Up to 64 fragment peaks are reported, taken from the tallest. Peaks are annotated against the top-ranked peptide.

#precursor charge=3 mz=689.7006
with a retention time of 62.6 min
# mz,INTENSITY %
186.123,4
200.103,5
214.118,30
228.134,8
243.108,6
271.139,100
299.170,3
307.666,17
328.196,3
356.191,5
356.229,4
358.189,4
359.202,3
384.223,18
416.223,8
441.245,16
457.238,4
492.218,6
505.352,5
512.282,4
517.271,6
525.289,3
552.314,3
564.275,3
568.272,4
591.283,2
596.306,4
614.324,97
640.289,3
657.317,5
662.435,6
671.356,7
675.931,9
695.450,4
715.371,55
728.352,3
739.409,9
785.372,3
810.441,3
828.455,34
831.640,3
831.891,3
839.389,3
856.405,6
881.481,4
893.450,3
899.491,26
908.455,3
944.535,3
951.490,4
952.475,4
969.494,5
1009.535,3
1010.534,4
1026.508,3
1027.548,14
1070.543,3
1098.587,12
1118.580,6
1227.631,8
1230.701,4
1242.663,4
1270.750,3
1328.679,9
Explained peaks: 186.123 (a_2), 200.103 (y_4-NH3++), 214.118 (b_2), 228.134 (int NL), 243.108 (int GAN), 271.139 (b_3), 299.170 (int ANL), 307.666 (y_6++), 356.191 (int LGAN), 356.229 (a_4), 358.189 (y_7++), 359.202 (y_3), 384.223 (b_4), 416.223 (y_4), 441.245 (b_5), 512.282 (b_6), 517.271 (y_5), 614.324 (y_6), 715.371 (y_7), 739.409 (b_8), 810.441 (y_8-H2O), 828.455 (y_8), 881.481 (y_9-H2O), 899.491 (y_9), 951.490 (b_10-H2O), 952.475 (b_10-NH3), 969.494 (b_10), 1009.535 (y_10-H2O), 1010.534 (y_10-H2O M+1), 1027.548 (y_10), 1098.587 (y_11), 1227.631 (y_12), 1328.679 (y_13)
ID: [+43.0058]-GLGLGANLTEAQALTPTGPSR
Probability: 99%
Explained intensity: 81%
Backbone bonds with an ion: 16 of 20
Organism: Homo sapiens
Neutral mass: 2066.080 Da
Order not shown by the fragments: G1-L2, N7-L8, P19-R21

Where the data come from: The material is from Homo sapiens. Digestion: trypsin. Which fragmentation method? HCD.